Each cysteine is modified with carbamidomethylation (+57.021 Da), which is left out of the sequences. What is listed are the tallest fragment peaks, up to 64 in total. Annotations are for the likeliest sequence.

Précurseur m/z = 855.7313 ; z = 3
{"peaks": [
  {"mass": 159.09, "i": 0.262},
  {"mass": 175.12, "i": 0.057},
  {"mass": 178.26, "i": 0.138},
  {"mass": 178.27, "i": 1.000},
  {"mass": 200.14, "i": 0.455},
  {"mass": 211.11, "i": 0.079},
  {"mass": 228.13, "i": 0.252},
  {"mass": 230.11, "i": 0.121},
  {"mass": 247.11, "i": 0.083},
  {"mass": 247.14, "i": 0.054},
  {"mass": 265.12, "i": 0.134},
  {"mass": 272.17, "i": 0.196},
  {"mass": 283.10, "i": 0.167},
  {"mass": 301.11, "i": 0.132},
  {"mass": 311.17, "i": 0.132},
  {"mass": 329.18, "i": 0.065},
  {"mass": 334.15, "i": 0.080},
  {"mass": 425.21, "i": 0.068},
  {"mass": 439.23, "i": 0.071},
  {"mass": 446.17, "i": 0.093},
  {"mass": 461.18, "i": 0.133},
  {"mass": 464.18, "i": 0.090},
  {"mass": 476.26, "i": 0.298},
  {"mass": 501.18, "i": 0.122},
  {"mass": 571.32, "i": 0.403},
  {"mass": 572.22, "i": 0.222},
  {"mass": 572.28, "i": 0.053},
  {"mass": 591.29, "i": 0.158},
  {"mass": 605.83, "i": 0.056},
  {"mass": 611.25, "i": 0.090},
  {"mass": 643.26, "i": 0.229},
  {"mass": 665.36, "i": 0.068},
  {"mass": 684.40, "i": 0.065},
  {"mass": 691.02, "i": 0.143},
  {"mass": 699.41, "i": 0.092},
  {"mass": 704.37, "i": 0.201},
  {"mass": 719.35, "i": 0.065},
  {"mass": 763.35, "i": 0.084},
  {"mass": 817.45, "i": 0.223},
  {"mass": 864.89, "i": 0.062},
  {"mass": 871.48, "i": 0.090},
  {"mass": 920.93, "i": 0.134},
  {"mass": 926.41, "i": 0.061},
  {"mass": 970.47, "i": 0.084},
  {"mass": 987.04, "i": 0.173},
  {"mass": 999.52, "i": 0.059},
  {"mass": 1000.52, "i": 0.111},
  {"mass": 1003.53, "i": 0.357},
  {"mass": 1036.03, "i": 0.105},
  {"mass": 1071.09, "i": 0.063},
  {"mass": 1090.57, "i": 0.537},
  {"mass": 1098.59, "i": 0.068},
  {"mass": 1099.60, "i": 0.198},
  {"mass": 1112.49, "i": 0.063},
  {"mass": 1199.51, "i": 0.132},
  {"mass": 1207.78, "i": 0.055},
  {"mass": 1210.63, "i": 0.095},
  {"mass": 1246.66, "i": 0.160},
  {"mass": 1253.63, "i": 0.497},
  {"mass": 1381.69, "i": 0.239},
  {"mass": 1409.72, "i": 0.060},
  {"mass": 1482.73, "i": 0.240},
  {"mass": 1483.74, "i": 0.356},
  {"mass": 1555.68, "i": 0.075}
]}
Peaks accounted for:
159.09,W immonium
265.12,a2+
461.18,b3-H2O+
763.35,y6+
920.93,y15++
926.41,y7+
970.47,y16++
1112.49,y8+
1199.51,y9+
1555.68,y12+
Rank 1: EYWFVLTAENLSWYKDDEEK (good, 90%)
Mods: none; Formula: C120H165N25O38; Calculated mass: 2564.1747 Da; Backbone bonds with an ion: 7 of 19; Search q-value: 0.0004; Protein match: Dynamin-1 (DNM1, A0A2I3N543); Location: 540-559; Precursor neutral mass: 2564.172 Da; Stretches of unproven order: E1-F4, L6-A8, E9-L11, K15-K20

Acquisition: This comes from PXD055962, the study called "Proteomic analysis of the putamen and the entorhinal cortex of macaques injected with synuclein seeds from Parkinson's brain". Recorded for this sample: organism: Papio (baboon). For digestion, trypsin was used. Acquisition: HCD on Orbitrap Fusion Lumos.